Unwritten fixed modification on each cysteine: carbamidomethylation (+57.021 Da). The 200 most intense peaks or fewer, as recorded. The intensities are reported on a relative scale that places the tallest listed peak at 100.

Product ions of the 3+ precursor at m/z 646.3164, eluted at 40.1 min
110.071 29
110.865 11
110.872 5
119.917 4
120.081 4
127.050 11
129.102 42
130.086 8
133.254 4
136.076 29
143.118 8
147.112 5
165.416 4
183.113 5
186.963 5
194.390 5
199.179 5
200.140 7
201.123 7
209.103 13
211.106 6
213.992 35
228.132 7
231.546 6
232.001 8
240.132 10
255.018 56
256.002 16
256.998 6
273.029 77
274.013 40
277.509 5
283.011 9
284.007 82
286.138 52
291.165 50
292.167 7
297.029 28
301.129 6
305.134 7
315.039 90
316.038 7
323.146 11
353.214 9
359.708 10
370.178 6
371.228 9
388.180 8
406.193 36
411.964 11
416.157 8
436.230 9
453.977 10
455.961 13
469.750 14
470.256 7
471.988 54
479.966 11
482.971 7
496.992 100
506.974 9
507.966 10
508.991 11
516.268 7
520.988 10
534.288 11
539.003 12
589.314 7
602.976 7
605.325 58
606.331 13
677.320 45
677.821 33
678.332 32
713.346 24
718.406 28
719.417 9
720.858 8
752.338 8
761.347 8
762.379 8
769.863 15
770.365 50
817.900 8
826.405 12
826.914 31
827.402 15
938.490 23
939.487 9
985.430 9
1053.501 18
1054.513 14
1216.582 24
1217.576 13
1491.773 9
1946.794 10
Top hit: GDLLNAHYDGYLAKDGSK (prob. 0.99)
Mods: none
Bond coverage: 11 of 17
Protein match: Peptidyl-prolyl cis-trans isomerase FKBP7 (FKBP7, Q9Y680)
Position in protein: 53-70
Measured neutral mass: 1935.927 Da
Residues the ladder does not order: G1-L3, N5-A6, Y8-D9, G10-Y11, G16-S17
Explained peaks:
147.112	y1 +K
291.165	y3 +GS
406.193	y4 +D
534.288	y5 +K
605.325	y6 +A
718.406	y7 +L
359.708	y7^2
938.490	y9 +GY
469.750	y9^2
1216.582	y11 +YD
677.320	y12^2 +H
769.863	y14^2 +NA
826.405	y15^2 +L
286.138	b3 +GDL
129.102	y1-H2O
130.086	y1-NH3
388.180	y4-H2O
761.347	y14-NH3^2
817.900	y15-NH3^2
323.146	int NAH
416.157	int HYD
436.230	int LNAH
110.071	immonium H
136.076	immonium Y
292.167	y3 13C
606.331	y6 13C
677.821	y12^2 13C
719.417	y7 13C
939.487	y9 13C
1217.576	y11 13C

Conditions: Derived from Homo sapiens. Peptides were generated by digestion with trypsin. Fragmentation method: HCD.